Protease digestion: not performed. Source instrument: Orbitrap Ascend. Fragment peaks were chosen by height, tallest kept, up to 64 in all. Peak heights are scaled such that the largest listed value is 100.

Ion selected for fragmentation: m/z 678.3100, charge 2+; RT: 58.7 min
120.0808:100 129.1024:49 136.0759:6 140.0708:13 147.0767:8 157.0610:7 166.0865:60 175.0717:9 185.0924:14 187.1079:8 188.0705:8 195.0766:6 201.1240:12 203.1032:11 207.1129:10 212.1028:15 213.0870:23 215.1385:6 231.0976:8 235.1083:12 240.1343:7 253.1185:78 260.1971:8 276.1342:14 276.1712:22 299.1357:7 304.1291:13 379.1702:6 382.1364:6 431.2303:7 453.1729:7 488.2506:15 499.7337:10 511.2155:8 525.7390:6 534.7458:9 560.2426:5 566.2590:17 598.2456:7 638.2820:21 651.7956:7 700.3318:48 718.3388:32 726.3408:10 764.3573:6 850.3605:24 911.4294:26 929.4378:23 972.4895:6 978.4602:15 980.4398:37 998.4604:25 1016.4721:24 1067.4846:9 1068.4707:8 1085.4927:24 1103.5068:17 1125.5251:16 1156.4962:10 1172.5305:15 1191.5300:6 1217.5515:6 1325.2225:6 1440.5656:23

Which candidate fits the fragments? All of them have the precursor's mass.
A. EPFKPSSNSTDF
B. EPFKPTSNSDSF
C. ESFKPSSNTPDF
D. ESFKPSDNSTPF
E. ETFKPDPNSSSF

Selected: E, ETFKPDPNSSSF.

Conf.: very strong
Annotation: 120.0808 is imm(F), 147.0767 is int(SS-CO), 157.0610 is int(SS-H2O), 166.0865 is y1, 175.0717 is int(SS), 203.1032 is a2, 212.1028 is int(PN), 213.0870 is b2-H2O, 231.0976 is b2, 235.1083 is y2-H2O, 253.1185 is y2, 276.1712 is int(FK), 299.1357 is int(PNS), 488.2506 is b4-H2O, 499.7337 is b9-H2O^2, 511.2155 is int(PDPNS), 598.2456 is int(PDPNSS), 638.2820 is y6, 700.3318 is b6-H2O, 718.3388 is b6, 850.3605 is y8, 911.4294 is b8-H2O, 929.4378 is b8, 978.4602 is y9, 998.4604 is b9-H2O, 1016.4721 is b9, 1085.4927 is b10-H2O, 1103.5068 is b10, 1125.5251 is y10, 1172.5305 is b11-H2O